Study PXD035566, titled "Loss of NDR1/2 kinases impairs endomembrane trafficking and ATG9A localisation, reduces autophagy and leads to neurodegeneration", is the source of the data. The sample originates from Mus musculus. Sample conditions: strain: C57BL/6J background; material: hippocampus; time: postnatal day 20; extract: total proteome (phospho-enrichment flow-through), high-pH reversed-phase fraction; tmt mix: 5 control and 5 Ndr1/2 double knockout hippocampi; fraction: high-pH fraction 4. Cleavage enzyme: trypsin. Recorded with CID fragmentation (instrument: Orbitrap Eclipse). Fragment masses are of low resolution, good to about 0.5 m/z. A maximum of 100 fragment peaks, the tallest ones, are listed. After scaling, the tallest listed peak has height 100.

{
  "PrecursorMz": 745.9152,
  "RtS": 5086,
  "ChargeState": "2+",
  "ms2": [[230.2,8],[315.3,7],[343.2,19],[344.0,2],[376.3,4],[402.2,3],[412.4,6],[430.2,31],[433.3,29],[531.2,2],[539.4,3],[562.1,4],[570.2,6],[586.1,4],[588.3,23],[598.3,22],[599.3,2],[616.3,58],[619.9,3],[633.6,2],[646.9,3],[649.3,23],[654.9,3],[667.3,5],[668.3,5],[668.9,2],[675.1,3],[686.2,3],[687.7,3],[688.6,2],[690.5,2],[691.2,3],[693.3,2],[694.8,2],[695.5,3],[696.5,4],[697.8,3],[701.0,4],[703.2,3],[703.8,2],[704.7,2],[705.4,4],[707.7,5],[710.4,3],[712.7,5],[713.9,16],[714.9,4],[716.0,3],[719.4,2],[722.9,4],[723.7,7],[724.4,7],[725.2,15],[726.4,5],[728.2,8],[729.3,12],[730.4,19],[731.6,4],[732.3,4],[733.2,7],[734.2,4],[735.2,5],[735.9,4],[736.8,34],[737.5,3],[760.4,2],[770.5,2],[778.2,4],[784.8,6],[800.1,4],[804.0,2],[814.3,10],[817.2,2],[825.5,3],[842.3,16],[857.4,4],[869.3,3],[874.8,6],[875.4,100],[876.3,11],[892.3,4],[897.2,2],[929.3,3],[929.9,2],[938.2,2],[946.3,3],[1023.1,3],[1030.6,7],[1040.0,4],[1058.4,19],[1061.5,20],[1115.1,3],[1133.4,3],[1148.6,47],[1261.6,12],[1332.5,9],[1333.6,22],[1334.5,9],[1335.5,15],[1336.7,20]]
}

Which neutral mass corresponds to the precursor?
The neutral mass is 1489.816 Da, from (m/z − 1.00728) × 2.

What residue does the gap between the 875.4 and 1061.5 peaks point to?
The residue mass of tryptophan (W) is 186.1, which matches the gap of 186.1.

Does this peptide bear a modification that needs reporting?
Yep: a TMT 6/10/11-plex tag on the N-terminus and a TMT 6/10/11-plex tag on K9.

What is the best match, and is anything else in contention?
(tmt)-LSWPESEGK(tmt) (confidence 99%)

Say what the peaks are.
ion	m/z
a1	315.3
b1	343.2
y1	376.3
a2	402.2
b2	430.2
y2	433.3
a3	588.3
b3-H2O	598.3
b3-H2O isotope	599.3
b3	616.3
y4	649.3
precursor-H2O^2+	736.8
y5-H2O	760.4
b5	842.3
y6-H2O	857.4
y6	875.4
y6 isotope	876.3
b7	1058.4
y7	1061.5
y8	1148.6

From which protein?
Arf-GAP with GTPase, ANK repeat and PH domain-containing protein 2 (Agap2, Q3UHD9), residues 210 to 218.

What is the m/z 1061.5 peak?
The ion y7 gives the peak at m/z 1061.5; it corresponds to the last 7 residues (WPESEGK), charge 1+.

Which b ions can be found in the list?
b1, b2, b3, b5 and b7.